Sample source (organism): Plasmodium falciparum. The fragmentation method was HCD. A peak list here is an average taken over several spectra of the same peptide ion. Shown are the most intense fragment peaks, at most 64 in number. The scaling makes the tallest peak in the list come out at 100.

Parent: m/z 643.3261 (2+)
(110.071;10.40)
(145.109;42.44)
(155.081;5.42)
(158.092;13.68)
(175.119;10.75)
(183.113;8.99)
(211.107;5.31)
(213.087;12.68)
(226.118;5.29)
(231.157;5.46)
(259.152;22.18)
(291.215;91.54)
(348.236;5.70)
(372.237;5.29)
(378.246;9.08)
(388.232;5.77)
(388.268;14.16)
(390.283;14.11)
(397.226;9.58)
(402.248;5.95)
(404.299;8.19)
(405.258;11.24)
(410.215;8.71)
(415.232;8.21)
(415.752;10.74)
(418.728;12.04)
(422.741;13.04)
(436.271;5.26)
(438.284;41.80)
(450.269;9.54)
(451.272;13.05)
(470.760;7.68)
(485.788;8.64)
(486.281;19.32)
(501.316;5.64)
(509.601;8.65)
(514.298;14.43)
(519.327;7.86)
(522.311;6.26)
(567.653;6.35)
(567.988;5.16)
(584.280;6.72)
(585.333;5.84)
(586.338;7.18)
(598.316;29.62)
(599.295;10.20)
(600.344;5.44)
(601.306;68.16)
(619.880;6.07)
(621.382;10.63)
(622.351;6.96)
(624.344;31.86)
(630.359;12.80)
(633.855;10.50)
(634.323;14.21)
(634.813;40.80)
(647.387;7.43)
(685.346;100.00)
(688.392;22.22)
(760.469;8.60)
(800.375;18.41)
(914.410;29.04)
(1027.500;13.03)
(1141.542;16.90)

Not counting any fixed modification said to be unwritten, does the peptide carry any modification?
Yes. On the peptide: an iTRAQ 4-plex tag on the N-terminus, carbamidomethylation on C6 and an iTRAQ 4-plex tag on K8.

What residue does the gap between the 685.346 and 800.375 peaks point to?
Observed 115.029, residue mass 115.027, matched to aspartate (D).

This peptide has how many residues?
Number of residues: 8.

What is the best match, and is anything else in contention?
[+144.1021]-NINDSC[+57.0215]FK[+144.1021] (firm)

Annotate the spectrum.
- 685.346: y4
- 291.215: y1
- 601.306: b4
- 145.109: whole tag
- 438.284: y2
- 634.813: p-NH3^2
- 598.316: y3
- 914.410: y6
- 259.152: b1
- 486.281: b3
- 800.375: y5
- 634.323: p-H2O^2
- 1027.500: y7
- 584.280: b4-NH3
- 231.157: a1
- 372.237: b2

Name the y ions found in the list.
y1, y2, y3, y4, y5, y6 and y7.

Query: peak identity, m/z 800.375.
The ion at m/z 800.375 is y5, corresponding to the last 5 residues (DSCFK), charge 1+.

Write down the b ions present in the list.
b1, b2, b3 and b4.